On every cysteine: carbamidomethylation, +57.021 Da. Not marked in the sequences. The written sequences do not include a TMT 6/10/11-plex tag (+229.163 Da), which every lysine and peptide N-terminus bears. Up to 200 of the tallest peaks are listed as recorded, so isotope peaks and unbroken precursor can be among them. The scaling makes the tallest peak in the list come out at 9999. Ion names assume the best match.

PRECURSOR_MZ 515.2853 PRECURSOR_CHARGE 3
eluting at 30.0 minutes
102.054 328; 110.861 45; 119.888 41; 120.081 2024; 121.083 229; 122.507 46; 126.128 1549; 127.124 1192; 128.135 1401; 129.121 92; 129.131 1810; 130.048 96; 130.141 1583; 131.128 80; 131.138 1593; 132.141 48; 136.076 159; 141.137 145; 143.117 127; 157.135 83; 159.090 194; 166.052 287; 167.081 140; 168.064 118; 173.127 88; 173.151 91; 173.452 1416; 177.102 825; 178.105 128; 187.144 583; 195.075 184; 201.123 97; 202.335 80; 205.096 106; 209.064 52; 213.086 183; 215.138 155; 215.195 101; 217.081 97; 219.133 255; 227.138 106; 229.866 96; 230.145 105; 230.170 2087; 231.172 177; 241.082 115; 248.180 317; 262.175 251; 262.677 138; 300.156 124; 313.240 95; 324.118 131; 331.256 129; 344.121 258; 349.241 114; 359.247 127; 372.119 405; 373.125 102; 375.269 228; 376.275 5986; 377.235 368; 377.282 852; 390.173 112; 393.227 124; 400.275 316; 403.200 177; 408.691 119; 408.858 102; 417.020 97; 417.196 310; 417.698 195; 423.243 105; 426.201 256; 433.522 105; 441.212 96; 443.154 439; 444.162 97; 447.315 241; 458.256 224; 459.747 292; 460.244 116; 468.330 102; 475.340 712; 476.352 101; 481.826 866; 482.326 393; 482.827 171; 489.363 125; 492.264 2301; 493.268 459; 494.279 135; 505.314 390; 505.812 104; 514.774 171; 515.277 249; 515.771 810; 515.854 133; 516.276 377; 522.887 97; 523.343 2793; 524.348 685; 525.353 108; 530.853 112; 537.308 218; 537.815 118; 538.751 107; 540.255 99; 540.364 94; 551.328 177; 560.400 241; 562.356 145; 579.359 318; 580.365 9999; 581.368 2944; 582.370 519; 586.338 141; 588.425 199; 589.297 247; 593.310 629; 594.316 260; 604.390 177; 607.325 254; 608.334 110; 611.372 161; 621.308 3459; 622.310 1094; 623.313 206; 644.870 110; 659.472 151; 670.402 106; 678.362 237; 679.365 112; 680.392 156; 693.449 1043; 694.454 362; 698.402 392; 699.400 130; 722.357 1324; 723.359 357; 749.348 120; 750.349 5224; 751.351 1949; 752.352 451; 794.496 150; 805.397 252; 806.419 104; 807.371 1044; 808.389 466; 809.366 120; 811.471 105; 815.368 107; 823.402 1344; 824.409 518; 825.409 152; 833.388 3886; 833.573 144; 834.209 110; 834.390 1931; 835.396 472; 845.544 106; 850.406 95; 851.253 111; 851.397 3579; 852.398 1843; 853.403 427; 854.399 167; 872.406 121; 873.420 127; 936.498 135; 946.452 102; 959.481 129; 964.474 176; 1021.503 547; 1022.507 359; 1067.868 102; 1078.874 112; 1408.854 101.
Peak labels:
y1 +K	376.275
y2 +F	523.343
y2^2	262.175
y3 +G	580.365
y4 +L	693.449
y5 +T	794.496
b1 +F	377.235
b2 +D	492.264
b3 +E	621.308
b4 +E	750.349
b5 +T	851.397
b6 +L	964.474
b7 +G	1021.503
y1-NH3	359.247
y3-H2O	562.356
b5-H2O	833.388
a1	349.241
a3	593.310
a4	722.357
a5	823.402
internal GF-CO	177.102
internal TL-CO	187.144
internal GF	205.096
internal TL	215.138
imm E	102.054
imm F	120.081
intact tag	230.170
reporter ion	126.128
reporter ion	127.124
reporter ion	128.135
reporter ion	129.131
reporter ion	130.141
reporter ion	131.138
imm F iso1	121.083
reporter ion iso1	132.141
internal GF-CO iso1	178.105
intact tag iso1	231.172
y2^2 iso1	262.677
y1 iso1	377.282
b2 iso1	493.268
y2 iso1	524.348
y2 iso2	525.353
y3 iso1	581.368
y3 iso2	582.370
a3 iso1	594.316
b3 iso1	622.310
b3 iso2	623.313
y4 iso1	694.454
a4 iso1	723.359
b4 iso1	751.351
b4 iso2	752.352
a5 iso1	824.409
a5 iso2	825.409
b5-H2O iso1	834.390
b5-H2O iso2	835.396
b5 iso1	852.398
b5 iso2	853.403
b5 iso3	854.399
b7 iso1	1022.507
Best match: FDEETLGFK
Confidence: near certain, 99%
Runners-up: none
Modifications: only the fixed ones | Molecular formula: C66[13C]8H112N12[15N]2O21 | Calculated monoisotopic mass: 1542.8336 Da | Error: +0.3 ppm | Backbone bonds with an ion: 8 of 8 | Order not shown by the fragments: none

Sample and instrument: The sample was obtained from Arabidopsis thaliana. Recorded for this sample: material: seedling. The proteins were cleaved with trypsin. Recorded with HCD fragmentation (instrument: Q Exactive).